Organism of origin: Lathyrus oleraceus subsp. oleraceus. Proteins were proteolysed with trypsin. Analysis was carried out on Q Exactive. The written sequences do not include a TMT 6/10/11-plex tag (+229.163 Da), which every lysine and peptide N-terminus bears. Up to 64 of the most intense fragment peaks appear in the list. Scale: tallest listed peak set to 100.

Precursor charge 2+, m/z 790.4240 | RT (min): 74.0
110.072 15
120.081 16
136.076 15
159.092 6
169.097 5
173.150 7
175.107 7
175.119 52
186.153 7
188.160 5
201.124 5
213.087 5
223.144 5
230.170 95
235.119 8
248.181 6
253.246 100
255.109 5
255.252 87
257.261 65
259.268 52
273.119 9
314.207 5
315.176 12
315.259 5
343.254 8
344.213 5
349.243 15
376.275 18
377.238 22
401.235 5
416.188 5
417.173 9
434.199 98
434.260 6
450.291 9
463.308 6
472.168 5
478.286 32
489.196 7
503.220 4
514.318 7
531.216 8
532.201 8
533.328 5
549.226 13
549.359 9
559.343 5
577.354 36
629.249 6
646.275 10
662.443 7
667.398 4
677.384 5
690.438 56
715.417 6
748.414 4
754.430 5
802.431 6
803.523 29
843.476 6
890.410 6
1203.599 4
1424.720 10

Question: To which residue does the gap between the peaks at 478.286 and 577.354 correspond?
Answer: Gap: 99.068 | Match: valine (V) | Residue mass: 99.068

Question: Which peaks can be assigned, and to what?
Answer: F immonium 120.08, y1 175.12, int. TV 201.12, int. PN(deam) 213.09, tag ion 230.17, y2-NH3 273.12, int. TVL 314.21, a1 349.24, b1 377.24, y4-H2O 416.19, y4-NH3 417.17, y4 434.20, a2 450.29, int. PN(deam)GSD 472.17, b2 478.29, y5-H2O 531.22, y5-NH3 532.20, y5 549.23, a3 549.36, b3-H2O 559.34, b3 577.35, y6-NH3 629.25, y6 646.28, a4 662.44, b4 690.44, b5 803.52, y8 890.41, y11 1203.60

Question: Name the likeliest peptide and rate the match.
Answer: FTVLLMPN(deam)GSDR
Confidence: very high

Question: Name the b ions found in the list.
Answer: b1, b2, b3, b4 and b5.

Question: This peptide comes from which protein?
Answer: ERBB-3 BINDING PROTEIN 1 (KIW84_056729, A0A9D4X406, Pisum sativum), residues 317 to 328; the same sequence is also encoded elsewhere (other genes: 1).

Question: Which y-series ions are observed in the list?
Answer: y1, y4, y5, y6, y8 and y11.